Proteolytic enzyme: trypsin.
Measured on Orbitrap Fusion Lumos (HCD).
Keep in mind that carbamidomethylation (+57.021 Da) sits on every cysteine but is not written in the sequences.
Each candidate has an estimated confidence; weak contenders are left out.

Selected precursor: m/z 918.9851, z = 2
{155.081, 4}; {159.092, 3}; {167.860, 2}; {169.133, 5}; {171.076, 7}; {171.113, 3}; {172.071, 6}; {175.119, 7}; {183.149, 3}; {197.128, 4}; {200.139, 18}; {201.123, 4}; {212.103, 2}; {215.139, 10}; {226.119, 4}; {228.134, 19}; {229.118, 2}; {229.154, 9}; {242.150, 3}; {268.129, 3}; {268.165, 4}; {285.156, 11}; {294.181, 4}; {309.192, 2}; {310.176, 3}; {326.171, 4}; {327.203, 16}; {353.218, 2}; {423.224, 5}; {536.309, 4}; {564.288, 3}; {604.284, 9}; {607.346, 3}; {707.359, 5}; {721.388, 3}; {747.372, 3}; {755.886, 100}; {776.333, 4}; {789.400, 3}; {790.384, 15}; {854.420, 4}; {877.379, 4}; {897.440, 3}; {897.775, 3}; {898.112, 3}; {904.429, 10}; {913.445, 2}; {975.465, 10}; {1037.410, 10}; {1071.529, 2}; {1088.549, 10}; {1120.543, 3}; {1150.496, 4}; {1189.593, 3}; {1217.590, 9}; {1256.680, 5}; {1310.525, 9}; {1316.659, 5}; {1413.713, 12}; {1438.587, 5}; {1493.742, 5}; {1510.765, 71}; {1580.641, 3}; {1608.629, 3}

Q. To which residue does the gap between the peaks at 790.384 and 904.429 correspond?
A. The residue mass of asparagine (N) is 114.043, which matches the gap of 114.045.

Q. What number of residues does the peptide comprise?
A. It has 16 residues.

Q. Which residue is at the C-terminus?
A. That is arginine (R).

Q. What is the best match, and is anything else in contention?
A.
* NLVPPVELANPENQFR (99%)

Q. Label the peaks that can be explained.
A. [(169.13, "internal VP-CO"), (175.12, "y1+"), (197.13, "internal VP"), (200.14, "a2+"), (201.12, "internal VE-CO"), (212.10, "internal NP"), (228.13, "b2+"), (229.12, "internal VE"), (294.18, "internal VPP"), (309.19, "b3-H2O+"), (310.18, "b3-NH3+"), (326.17, "internal PVE"), (327.20, "b3+"), (423.22, "internal PPVE"), (536.31, "internal PPVEL"), (564.29, "y4+"), (607.35, "internal PPVELA"), (707.36, "y12++"), (747.37, "y13-NH3++"), (755.89, "y13++"), (790.38, "y6+"), (904.43, "y7+"), (975.47, "y8+"), (1071.53, "y9-NH3+"), (1088.55, "y9+"), (1217.59, "y10+"), (1316.66, "y11+"), (1413.71, "y12+"), (1493.74, "y13-NH3+"), (1510.77, "y13+")]